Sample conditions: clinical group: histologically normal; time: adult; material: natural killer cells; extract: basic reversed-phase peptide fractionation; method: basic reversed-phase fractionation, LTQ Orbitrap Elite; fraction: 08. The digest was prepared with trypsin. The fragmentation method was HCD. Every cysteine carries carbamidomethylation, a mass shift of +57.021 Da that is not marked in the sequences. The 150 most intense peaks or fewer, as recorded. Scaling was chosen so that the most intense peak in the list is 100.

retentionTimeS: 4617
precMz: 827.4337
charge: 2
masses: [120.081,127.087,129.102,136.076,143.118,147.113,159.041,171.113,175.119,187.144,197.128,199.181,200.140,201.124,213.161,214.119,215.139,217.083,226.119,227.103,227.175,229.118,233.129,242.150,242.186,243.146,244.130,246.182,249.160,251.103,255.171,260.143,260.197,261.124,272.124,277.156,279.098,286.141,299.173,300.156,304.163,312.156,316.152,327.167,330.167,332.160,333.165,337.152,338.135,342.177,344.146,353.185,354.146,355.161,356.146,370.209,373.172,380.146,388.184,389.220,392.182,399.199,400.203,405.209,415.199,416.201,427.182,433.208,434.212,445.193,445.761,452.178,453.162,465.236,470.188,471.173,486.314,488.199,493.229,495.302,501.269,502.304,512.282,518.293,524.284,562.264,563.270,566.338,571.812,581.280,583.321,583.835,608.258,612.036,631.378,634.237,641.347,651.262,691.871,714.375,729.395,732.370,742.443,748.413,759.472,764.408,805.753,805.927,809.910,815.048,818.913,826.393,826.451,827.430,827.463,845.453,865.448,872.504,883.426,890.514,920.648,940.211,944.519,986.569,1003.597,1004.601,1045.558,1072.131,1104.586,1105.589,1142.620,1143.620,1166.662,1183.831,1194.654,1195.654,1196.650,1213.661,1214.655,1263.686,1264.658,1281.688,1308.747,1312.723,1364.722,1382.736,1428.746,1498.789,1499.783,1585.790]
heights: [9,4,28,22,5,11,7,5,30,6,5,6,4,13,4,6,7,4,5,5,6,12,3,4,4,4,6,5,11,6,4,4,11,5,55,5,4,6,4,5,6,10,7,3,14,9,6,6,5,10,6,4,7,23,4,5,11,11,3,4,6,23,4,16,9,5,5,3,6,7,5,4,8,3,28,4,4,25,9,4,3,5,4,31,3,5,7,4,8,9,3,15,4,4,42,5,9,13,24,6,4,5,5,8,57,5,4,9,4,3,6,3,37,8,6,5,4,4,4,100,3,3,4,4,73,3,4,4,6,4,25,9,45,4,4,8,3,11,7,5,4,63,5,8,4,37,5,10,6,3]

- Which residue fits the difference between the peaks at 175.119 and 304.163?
  The match is glutamate (E): gap 129.044, residue mass 129.043.

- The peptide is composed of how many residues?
  The peptide is 13 residues long.

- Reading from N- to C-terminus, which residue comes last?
  Arginine (R).

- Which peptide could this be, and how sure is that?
    (carb)-DLTDYLMKILTER	0.99

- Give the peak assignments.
  175.119,y1
304.163,y2
405.209,y3
518.293,y4
631.378,y5
759.472,y6
890.514,y7
445.761,y7++
1003.597,y8
502.304,y8++
1166.662,y9
583.835,y9++
1281.688,y10
641.347,y10++
1382.736,y11
691.871,y11++
748.413,y12++
159.041,b1
272.124,b2
373.172,b3
488.199,b4
651.262,b5
388.184,y3-NH3
501.269,y4-NH3
742.443,y6-NH3
872.504,y7-H2O
986.569,y8-NH3
1263.686,y10-H2O
1264.658,y10-NH3
1364.722,y11-H2O
355.161,b3-H2O
470.188,b4-H2O
244.130,a2
818.913,precursor-NH3++
827.430,precursor++
187.144,internal-LT-CO
197.128,internal-LT-H2O
199.181,internal-IL-CO
215.139,internal-LT
217.083,internal-TD
227.175,internal-IL
242.186,internal-KI
249.160,internal-YL-CO
251.103,internal-DY-CO
260.143,internal-MK
277.156,internal-YL
279.098,internal-DY
312.156,internal-LTD-H2O
330.167,internal-LTD
380.146,internal-TDY
392.182,internal-DYL
486.314,internal-LMKI
493.229,internal-LTDY
136.076,immonium Y
1004.601,y8 iso1

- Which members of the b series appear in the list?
  b1, b2, b3, b4 and b5.

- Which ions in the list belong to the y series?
  y1, y2, y3, y4, y5, y6, y7, y8, y9, y10, y11 and y12.